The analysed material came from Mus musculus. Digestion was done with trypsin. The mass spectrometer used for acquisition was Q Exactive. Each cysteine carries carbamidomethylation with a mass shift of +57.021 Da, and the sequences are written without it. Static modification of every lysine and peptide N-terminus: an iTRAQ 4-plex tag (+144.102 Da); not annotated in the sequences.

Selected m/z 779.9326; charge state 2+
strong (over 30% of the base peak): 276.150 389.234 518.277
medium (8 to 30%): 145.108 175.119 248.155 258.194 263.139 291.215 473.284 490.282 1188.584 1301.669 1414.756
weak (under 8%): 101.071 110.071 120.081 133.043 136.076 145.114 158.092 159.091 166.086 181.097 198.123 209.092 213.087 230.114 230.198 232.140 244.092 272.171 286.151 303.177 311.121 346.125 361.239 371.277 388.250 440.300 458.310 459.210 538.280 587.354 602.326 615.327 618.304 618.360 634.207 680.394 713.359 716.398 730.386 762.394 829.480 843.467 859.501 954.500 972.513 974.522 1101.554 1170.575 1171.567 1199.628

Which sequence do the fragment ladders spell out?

Neutral mass 1557.851 Da (precursor m/z 779.9326, 2+).

The y series goes from the C-terminus, and its starting value is water plus a proton (19.018):
y1 175.119: +156.101 = R
y 303.177: +128.058 = tentatively Q, or A + G, order unknown
y 473.284: +170.107 = tentatively A + V, or G + L/I, order unknown
y 602.326: +129.042 = E
y 730.386: +128.060 = Q
y 843.467: +113.081 = L/I
y 972.513: +129.046 = E
y 1101.554: +129.041 = E
y 1188.584: +87.030 = S
y 1301.669: +113.085 = L/I
From the final y ion to the whole peptide (MH+): 257.19 = L/I with the terminal +144.10

b ladder, read from the N-terminal end, beginning with a proton (1.007):
b1 258.194: +257.187 = L/I with the terminal +144.10
b2 371.277: +113.083 = L/I
b3 458.310: +87.033 = S
b4 587.354: +129.044 = E
b5 716.398: +129.044 = E
b6 829.480: +113.082 = L/I

Sequence with mass gaps: LLSEELQE<gap 170.107><gap 128.058>R. Any L could be I.

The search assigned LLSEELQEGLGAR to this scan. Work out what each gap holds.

GL weighs 170.106, for the gap of 170.107.
GA weighs 128.059, for the gap of 128.058.
Its calculated mass is 1557.848 Da, and the precursor gives 1557.851.

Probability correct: 0.99
Annotation: 175.119 -> y1, 303.177 -> y3, 473.284 -> y5, 602.326 -> y6, 730.386 -> y7, 843.467 -> y8, 972.513 -> y9, 1101.554 -> y10, 1188.584 -> y11, 1301.669 -> y12, 258.194 -> b1, 371.277 -> b2, 458.310 -> b3, 587.354 -> b4, 716.398 -> b5, 829.480 -> b6, 158.092 -> y1-17, 286.151 -> y3-17, 713.359 -> y7-17, 954.500 -> y9-18, 1170.575 -> y11-18, 1171.567 -> y11-17, 440.300 -> b3-18, 230.198 -> a1, 346.125 -> int(SEE), 459.210 -> int(LSEE), 101.071 -> immonium Q, 145.108 -> cleaved tag